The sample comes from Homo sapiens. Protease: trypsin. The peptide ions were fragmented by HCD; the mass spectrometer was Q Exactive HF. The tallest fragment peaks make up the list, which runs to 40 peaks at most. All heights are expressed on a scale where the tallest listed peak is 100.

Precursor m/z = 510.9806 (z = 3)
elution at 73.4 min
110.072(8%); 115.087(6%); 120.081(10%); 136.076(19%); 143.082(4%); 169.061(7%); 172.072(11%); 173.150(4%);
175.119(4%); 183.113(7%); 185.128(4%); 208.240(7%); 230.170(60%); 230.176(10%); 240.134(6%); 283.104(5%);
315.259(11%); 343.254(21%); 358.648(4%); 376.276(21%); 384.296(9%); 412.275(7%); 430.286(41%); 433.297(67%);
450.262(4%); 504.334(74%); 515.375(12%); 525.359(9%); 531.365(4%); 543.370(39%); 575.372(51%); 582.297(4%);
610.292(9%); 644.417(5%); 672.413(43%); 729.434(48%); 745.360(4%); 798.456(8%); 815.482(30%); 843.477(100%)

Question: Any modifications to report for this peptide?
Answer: Yes: a TMT 6/10/11-plex tag on the N-terminus and a TMT 6/10/11-plex tag on K11.

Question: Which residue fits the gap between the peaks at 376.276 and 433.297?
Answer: For a gap of 57.021, the match is glycine (G), with residue mass 57.021.

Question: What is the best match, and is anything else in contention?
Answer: [+229.1629]-ISIEGNIAAGK[+229.1629]
Posterior probability: 0.99
Other candidates: none in contention

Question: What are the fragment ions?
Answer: 115.087 [int AA-CO], 143.082 [int AA], 172.072 [int GN], 185.128 [int IA], 230.170 [intact tag], 315.259 [a1], 343.254 [b1], 376.276 [y1], 412.275 [b2-H2O], 430.286 [b2], 433.297 [y2], 504.334 [y3], 515.375 [a3], 525.359 [b3-H2O], 543.370 [b3], 575.372 [y4], 644.417 [a4], 672.413 [b4], 729.434 [b5], 815.482 [a6], 843.477 [b6]

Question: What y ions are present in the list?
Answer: y1, y2, y3 and y4.